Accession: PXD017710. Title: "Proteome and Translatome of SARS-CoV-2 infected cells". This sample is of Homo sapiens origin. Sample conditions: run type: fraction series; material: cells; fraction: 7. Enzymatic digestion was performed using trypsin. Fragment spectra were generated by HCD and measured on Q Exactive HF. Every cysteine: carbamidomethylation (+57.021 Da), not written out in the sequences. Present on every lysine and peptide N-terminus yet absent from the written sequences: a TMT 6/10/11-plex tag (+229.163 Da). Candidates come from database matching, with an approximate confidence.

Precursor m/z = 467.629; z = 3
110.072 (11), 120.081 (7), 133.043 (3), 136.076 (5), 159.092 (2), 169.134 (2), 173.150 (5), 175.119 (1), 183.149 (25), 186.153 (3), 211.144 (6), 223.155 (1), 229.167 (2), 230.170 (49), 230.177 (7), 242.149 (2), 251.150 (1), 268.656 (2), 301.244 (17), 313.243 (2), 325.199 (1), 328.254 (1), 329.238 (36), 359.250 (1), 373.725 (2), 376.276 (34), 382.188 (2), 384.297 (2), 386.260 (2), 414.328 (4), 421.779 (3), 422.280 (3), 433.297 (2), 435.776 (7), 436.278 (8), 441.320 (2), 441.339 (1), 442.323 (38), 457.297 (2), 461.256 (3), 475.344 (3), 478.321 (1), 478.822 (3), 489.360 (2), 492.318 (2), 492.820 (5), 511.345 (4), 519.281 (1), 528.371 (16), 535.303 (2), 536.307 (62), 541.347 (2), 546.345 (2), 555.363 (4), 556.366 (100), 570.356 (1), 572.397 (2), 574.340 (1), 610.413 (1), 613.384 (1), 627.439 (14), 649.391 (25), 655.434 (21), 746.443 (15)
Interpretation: VLNVPLCK
How sure: 99%
Mods: only the fixed ones
Elemental formula: C58[13C]8H115N13[15N]2O15S
Calculated mass: 1399.8627 Da
Protein's organism: Homo sapiens
Precursor neutral mass: 1399.865 Da
Order taken from the database: none
Peak annotations:
  133.043 immonium C(cam)
  183.149 PL-CO internal
  211.144 PL internal
  230.170 tag ion
  268.656 y(2)²⁺
  301.244 a(1)
  325.199 y(3)²⁺
  329.238 b(1)
  359.250 y(1)-NH3
  373.725 y(4)²⁺
  376.276 y(1)
  414.328 a(2)
  442.323 b(2)
  519.281 y(2)-NH3
  528.371 a(3)
  536.307 y(2)
  556.366 b(3)
  627.439 a(4)
  649.391 y(3)
  655.434 b(4)
  746.443 y(4)